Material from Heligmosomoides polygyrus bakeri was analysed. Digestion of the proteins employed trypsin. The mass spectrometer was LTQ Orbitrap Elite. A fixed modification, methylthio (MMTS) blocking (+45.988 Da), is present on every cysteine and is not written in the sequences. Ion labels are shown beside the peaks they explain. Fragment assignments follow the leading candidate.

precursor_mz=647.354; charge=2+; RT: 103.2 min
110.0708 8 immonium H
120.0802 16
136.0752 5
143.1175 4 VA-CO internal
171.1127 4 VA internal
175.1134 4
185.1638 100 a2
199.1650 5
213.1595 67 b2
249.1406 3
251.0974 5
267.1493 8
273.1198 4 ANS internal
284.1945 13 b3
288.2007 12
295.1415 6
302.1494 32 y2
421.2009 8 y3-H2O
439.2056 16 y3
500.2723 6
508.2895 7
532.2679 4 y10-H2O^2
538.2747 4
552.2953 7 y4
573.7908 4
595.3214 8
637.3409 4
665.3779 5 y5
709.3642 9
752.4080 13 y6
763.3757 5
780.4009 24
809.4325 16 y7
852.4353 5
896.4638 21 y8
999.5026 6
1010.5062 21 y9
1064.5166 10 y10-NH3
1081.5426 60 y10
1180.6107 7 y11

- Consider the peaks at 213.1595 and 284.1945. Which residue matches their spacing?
  The gap equals 71.0350 and corresponds to alanine (A), which has a residue mass of 71.0371.

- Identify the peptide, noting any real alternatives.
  {"IVANSGSILHPW": 0.99}

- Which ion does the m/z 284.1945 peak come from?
  m/z 284.1945: b3, the first 3 residues (IVA), charge 1+.

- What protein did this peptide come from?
  Carboxylic ester hydrolase (ACE-1, F6LW93), residues 242 to 253.

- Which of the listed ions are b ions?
  b2 and b3.

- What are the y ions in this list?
  y2, y3, y4, y5, y6, y7, y8, y9, y10 and y11.